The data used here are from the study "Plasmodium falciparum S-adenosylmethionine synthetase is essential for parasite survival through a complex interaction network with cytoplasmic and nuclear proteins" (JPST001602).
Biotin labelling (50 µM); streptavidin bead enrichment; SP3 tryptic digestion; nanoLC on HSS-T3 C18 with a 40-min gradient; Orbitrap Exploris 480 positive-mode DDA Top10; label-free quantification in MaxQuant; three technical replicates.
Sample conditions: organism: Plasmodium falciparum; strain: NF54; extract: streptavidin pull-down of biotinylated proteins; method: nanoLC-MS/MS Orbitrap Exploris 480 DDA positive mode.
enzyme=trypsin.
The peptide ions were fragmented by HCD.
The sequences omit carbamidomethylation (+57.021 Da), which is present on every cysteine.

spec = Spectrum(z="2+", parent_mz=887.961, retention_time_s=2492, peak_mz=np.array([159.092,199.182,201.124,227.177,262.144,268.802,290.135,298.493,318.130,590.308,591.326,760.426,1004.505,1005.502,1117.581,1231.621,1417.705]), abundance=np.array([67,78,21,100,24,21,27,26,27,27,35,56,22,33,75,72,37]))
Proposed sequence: LLMWNLDEGLSQIDK [99%]
Modified residues: none | Theoretical neutral mass: 1773.8971 Da | Explained intensity: 81% | Peptide ends: one end was not made by the enzyme | Residues the ladder does not order: D7-E8, G9-I13, D14-K15
Fragment ions:
- 159.09: imm. W
- 199.18: a2
- 201.12: internal LS
- 227.18: b2
- 262.14: y2
- 290.14: internal MW-28
- 318.13: internal MW
- 760.43: y7
- 1004.51: y9
- 1117.58: y10
- 1231.62: y11
- 1417.71: y12